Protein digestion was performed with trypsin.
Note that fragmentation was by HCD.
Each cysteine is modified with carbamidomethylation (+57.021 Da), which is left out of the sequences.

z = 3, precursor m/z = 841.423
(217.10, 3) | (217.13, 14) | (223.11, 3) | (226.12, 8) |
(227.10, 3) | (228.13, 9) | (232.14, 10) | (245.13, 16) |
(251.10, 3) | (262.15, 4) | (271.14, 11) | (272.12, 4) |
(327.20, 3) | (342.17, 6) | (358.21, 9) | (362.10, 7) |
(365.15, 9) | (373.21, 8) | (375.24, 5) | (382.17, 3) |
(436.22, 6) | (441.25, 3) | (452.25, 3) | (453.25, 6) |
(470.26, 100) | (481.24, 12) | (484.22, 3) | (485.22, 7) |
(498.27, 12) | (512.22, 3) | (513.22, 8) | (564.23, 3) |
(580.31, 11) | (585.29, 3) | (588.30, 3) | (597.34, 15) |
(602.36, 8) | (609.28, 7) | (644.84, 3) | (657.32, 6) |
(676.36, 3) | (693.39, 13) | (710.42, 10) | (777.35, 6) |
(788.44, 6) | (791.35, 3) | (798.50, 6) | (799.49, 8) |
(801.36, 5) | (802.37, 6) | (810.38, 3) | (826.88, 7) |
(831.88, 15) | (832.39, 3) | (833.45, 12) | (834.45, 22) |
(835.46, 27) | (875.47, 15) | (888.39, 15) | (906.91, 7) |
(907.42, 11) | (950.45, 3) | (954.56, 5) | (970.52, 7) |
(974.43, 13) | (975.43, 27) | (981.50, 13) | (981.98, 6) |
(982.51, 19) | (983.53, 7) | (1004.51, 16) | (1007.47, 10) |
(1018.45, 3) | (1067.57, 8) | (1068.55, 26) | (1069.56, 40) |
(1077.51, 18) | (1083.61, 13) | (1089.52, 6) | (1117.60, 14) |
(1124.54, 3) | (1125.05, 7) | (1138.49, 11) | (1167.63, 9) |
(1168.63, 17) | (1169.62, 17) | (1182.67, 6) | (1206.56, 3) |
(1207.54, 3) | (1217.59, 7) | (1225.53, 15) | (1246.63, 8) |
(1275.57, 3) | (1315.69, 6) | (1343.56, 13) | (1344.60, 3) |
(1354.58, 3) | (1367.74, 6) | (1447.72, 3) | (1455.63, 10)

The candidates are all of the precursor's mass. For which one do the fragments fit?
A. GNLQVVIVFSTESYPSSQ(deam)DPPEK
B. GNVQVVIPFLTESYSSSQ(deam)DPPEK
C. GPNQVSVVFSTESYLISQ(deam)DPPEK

Option B.

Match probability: 98%
Peak assignments: 271.14: b3; 327.20: internal VQV; 358.21: internal IPF; 373.21: y3; 382.17: b4-NH3; 452.25: y4-H2O; 470.26: y4; 481.24: b5-NH3; 498.27: b5; 580.31: b6-NH3; 585.29: y5; 588.30: internal PFLTE; 597.34: b6; 693.39: b7-NH3; 710.42: b7; 801.36: y7; 888.39: y8; 906.91: y16(2+); 907.42: y16(2+) iso1; 954.56: b9; 975.43: y9; 1138.49: y10; 1225.53: y11; 1354.58: y12; 1367.74: b13-NH3; 1455.63: y13